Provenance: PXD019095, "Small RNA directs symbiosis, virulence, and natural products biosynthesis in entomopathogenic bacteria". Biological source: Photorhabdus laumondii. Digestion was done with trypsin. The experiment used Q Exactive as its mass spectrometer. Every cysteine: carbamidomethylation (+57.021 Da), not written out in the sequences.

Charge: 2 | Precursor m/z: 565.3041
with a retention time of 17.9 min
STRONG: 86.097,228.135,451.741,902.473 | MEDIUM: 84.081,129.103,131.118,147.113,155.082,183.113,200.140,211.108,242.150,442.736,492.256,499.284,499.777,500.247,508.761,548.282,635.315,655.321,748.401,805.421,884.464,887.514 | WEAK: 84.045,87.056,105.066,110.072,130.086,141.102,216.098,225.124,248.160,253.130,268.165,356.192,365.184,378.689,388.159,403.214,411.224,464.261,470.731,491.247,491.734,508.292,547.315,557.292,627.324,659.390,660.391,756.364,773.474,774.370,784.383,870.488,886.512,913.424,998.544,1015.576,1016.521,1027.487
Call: INPGLSHYTK 99%
PTMs: none | Formula: C51H80N14O15 | Error: +0.8 ppm | Cleavages seen: 9 of 9 | Source protein: ATP-dependent dethiobiotin synthetase BioD (bioD, A0A6L9JMN2) | Residues: 171-180 | Observed mass: 1128.594 Da
Fragment annotation: imm(L/I) 86.097 | y8 2+ 451.741 | y8 902.473 | b2 228.135 | y7 805.421 | b2-NH3 211.108 | a2 200.140 | int. PGLSHY 655.321 | y5 635.315 | y1 147.113 | y9 2+ 508.761 | imm(K-NH3) 84.081 | int. PG 155.082 | y1-H2O 129.103 | y8-H2O 2+ 442.736 | b9 2+ 492.256 | y4 548.282 | y6 748.401 | y9-NH3 2+ 500.247 | y8-H2O 884.464 | imm(H) 110.072 | y2 248.160 | y3 411.224 | y1-NH3 130.086 | y7 2+ 403.214 | b4-NH3 365.184 | int. PGL 268.165 | int. SHY 388.159 | imm(N) 87.056 | y9 1016.521